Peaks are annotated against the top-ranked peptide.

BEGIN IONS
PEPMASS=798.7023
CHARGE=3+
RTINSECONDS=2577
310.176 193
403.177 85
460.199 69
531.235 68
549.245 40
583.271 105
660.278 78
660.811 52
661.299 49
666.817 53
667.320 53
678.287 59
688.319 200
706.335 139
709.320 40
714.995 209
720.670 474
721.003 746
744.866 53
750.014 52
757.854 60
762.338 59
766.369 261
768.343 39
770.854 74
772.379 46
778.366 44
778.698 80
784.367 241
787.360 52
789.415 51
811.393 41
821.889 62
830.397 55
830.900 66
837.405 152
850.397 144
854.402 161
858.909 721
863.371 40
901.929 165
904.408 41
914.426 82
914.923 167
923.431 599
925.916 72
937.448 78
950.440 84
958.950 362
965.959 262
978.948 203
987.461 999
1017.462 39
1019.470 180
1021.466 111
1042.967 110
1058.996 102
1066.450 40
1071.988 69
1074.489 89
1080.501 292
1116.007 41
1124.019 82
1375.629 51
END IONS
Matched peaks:
y19++	987.461
y20+++ iso1	721.003
y16++	858.909
y17++	923.431
y20+++	720.670
y18++	958.950
y20++	1080.501
y14++	766.369
y19-NH3++	978.948
y13++	688.319
y2	310.176
b9	1019.470
y17-NH3++	914.923
y8	854.402
y16-NH3++	850.397
b20++	1042.967
y5	583.271
y10	1074.489
b3-H2O	403.177
y18-NH3++	950.440
y17-H2O++	914.426
y21++	1124.019
b6-H2O	660.278
b14++	770.854
y20-NH3++	1071.988
b4-H2O	460.199
b5-H2O	531.235
y15++ iso1	830.900
y15-NH3++	821.889
y14-NH3++	757.854
b14-NH3++	762.338
b6	678.287
y15++	830.397
b12++	660.811
y13	1375.629
b8	863.371
b5	549.245
y9	1017.462
Candidate sequences:
1. FSWGAEGQRPGFGYGGR[+0.9840]ASDYK 35%
2. another sequence or form 65%

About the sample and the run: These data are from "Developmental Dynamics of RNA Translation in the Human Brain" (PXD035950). Origin (species): Homo sapiens. Sample details: material: cerebral cortex; time: adult. The proteins underwent trypsin digestion. Fragment spectra were generated by CID and measured on LTQ Orbitrap Velos.